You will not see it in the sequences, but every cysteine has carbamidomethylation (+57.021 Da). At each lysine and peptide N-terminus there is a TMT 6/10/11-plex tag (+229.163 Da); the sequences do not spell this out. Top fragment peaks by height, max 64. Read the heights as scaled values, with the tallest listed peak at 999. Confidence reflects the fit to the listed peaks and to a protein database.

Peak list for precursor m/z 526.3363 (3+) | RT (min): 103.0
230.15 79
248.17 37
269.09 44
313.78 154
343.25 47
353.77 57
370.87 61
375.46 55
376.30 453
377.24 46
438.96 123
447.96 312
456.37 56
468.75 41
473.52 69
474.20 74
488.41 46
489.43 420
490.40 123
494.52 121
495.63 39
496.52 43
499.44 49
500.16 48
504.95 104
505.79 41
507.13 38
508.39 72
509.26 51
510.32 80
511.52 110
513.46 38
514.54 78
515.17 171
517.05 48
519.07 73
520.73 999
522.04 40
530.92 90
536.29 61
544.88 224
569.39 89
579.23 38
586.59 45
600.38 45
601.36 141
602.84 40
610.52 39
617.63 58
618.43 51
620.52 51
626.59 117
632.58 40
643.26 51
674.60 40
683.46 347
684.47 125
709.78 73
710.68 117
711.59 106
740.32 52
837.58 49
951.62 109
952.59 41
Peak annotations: {"y1": 376.30, "y2": 489.43, "y3": 626.59, "y3^2+": 313.78, "y6^2+": 447.96, "y7^2+": 504.95, "b1": 343.25, "b2": 456.37, "b3": 569.39, "b4": 683.46, "b6": 837.58, "b7": 951.62, "b8^2+": 544.88, "b9^2+": 601.36, "prec-H2O^3+": 520.73, "y1 iso1": 377.24, "y2 iso1": 490.40, "b4 iso1": 684.47, "b7 iso1": 952.59}
First choice: ILINPGNHLK
How sure: 99%
Modified residues: only the fixed ones
Elemental formula: C67[13C]8H127N17[15N]2O17
Calculated mass: 1575.9866 Da
Mass error: +0.3 ppm
Explained intensity: 58%
Source protein: Calcium-activated potassium channel subunit alpha-1 (KCNMA1, Q12791)
Residues: 644-653
Measured neutral mass: 1575.987 Da

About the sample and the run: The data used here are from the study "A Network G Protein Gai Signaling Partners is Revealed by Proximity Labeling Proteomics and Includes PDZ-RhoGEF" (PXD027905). The sample was prepared from Homo sapiens. The proteins had been digested by trypsin. MS instrument: Orbitrap Fusion | fragmentation: CID. The fragment scans are low resolution (about ±0.5 m/z).